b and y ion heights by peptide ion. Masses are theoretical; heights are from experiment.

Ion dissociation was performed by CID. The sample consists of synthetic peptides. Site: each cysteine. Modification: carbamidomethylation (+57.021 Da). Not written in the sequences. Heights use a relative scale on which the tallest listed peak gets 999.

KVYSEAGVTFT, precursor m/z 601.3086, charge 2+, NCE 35
267.134 140 y2
368.182 270 y3
391.234 70 b3
467.250 20 y4
468.245 70 b9++
478.266 30 b4
524.271 110 y5
541.779 180 b10++
595.309 50 y6
607.309 40 b5
678.346 140 b6
724.351 30 y7
735.367 30 b7
811.383 90 y8
834.436 999 b8
935.483 370 b9
974.447 40 y9
1082.552 120 b10

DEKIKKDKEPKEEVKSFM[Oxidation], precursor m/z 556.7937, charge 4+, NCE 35
166.053 33 y1
245.077 117 b2
313.122 50 y2
338.504 33 y8+++
370.855 33 y9+++
371.727 83 b6++
372.208 67 b9+++
373.172 50 b3
400.154 50 y3
429.240 83 b7++
456.567 50 y11+++
486.256 216 b4
490.272 133 b12+++
493.287 100 b8++
494.910 67 y12+++
528.249 899 y4
533.286 83 b13+++
537.608 166 y13+++
557.809 33 b9++
566.309 83 b14+++
606.335 50 b10++
614.351 83 b5
627.317 200 y5
638.018 67 b16+++
660.699 999 y16+++
670.383 183 b11++
684.347 150 y11++
703.714 67 y17+++
734.904 17 b12++
741.861 166 y12++
742.446 283 b6
756.360 150 y6
799.425 33 b13++
805.908 100 y13++
848.959 33 b14++
857.473 50 b7
869.956 17 y14++
885.402 166 y7
913.007 33 b15++
1110.550 33 y9

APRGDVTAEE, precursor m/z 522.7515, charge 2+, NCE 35
148.060 20 y1
277.103 130 y2
325.198 10 b3
348.140 70 y3
349.185 30 b7++
384.704 140 b8++
449.188 999 y4
487.233 70 y9++
497.247 40 b5
596.315 220 b6
697.363 290 b7
720.305 10 y7
768.400 809 b8
897.442 470 b9

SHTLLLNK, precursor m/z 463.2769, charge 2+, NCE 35
147.113 220 y1
225.098 739 b2
244.166 110 y4++
261.156 170 y2
300.708 10 y5++
326.146 130 b3
333.203 10 b6++
351.231 40 y6++
374.240 160 y3
390.224 80 b7++
419.761 320 y7++
439.230 190 b4
487.324 90 y4
552.314 160 b5
600.408 290 y5
665.398 180 b6
701.456 999 y6
779.441 250 b7

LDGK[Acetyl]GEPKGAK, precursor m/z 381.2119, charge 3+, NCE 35
228.626 20 b4++
229.118 120 b2
250.663 130 y5++
275.171 10 y3
343.695 100 y7++
428.748 30 y8++
456.245 10 b4
457.259 999 y9++
498.261 10 b10++
500.319 30 y5
514.772 500 y10++
642.309 20 b6
686.383 30 y7

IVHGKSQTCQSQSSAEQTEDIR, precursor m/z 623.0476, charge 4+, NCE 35
288.203 461 y2
317.164 38 y5++
350.219 38 b3
381.193 77 y6++
403.230 230 y3
445.714 192 y7++
452.223 77 b12+++
481.233 269 y8++
506.256 115 b9++
510.244 77 b14+++
524.749 115 y9++
532.273 577 y4
533.923 269 b15+++
535.335 77 b5
568.265 269 y10++
570.285 154 b10++
576.937 999 b16+++
613.801 269 b11++
632.294 77 y11++
633.320 538 y5
653.306 960 b18+++
677.830 384 b12++
696.320 384 b19+++
721.346 346 b13++
734.662 384 b20+++
739.840 115 y13++
761.379 423 y6
764.862 307 b14++
772.357 538 b21+++
792.700 77 y21+++
800.381 884 b15++
819.855 77 y14++
864.902 500 b16++
890.421 230 y7
928.931 230 b17++
961.458 77 y8

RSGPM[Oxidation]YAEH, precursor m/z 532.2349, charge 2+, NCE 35
156.077 160 y1
244.140 20 b2
285.119 60 y2
301.162 20 b3
354.660 20 b6++
356.156 60 y3
390.179 40 b7++
398.215 10 b4
454.184 30 y8++
454.700 60 b8++
519.220 60 y4
545.250 80 b5
708.313 130 b6
779.350 270 b7
820.329 20 y7
907.361 30 y8
908.393 999 b8

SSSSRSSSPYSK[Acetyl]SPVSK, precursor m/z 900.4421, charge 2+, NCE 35
333.213 20 y3
430.266 460 y4
432.196 30 b9++
469.253 30 y8++
505.237 120 b5
513.728 10 b10++
517.298 290 y5
517.779 50 y9++
592.269 50 b6
604.812 30 y11++
642.297 40 b12++
679.301 110 b7
685.813 40 b13++
687.404 110 y6
726.378 30 y13++
734.339 50 b14++
766.333 490 b8
769.894 60 y14++
774.436 330 y7
783.873 60 b15++
813.410 120 y15++
827.389 40 b16++
856.926 160 y16++
863.385 20 b9
937.499 30 y8
1026.449 420 b10
1034.552 519 y9
1113.481 200 b11
1121.584 120 y10
1208.616 60 y11
1283.586 689 b12
1295.648 130 y12
1370.618 999 b13
1538.781 70 y14
1566.740 470 b15
1625.813 10 y15
1653.771 100 b16

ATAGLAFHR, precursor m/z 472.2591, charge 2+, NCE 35
173.092 60 b2
175.119 90 y1
265.645 20 y4++
301.151 70 b4
312.178 140 y2
322.187 40 y5++
350.698 200 y6++
386.217 999 y7++
414.235 110 b5
436.741 270 y8++
459.246 390 y3
485.272 30 b6
530.283 749 y4
632.340 30 b7
643.367 160 y5
700.389 310 y6
769.399 110 b8
771.426 330 y7

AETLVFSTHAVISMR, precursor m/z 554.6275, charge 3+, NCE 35
197.099 10 y3++
201.087 90 b2
253.641 10 y4++
302.135 40 b3
306.159 10 y2
393.191 50 y3
407.224 90 y7++
415.219 40 b4
457.747 50 y8++
493.751 50 b9++
501.263 170 y9++
506.276 250 y4
514.287 80 b5
529.269 70 b10++
574.798 599 y10++
578.803 210 b11++
605.344 30 y5
624.332 539 y11++
635.346 60 b12++
661.356 40 b6
676.381 40 y6
678.862 20 b13++
680.874 240 y12++
731.398 999 y13++
1057.531 40 b10
1156.600 10 b11

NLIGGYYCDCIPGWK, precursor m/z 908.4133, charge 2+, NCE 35
333.192 40 y2
341.218 170 b3
390.214 40 y3
398.240 20 b4
438.208 20 y7++
455.261 10 b5
487.266 999 y4
599.755 10 y9++
600.350 60 y5
618.325 50 b6
709.797 10 y11++
738.308 40 y12++
760.381 60 y6
781.388 40 b7
794.850 340 y13++
851.392 50 y14++
875.408 90 y7
941.419 20 b8
1035.439 190 y8
1056.446 50 b9
1198.502 330 y9
1216.476 50 b10
1329.560 639 b11
1361.565 70 y10
1418.587 120 y11
1426.613 20 b12
1475.608 519 y12
1483.634 10 b13
1588.692 50 y13
1669.714 60 b14

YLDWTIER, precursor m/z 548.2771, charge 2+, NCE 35
175.119 20 y1
277.155 280 b2
304.162 50 y2
392.182 190 b3
417.246 140 y3
466.745 20 y7++
518.293 240 y4
578.261 60 b4
679.309 40 b5
704.373 210 y5
792.393 20 b6
819.400 999 y6
921.435 20 b7
932.484 30 y7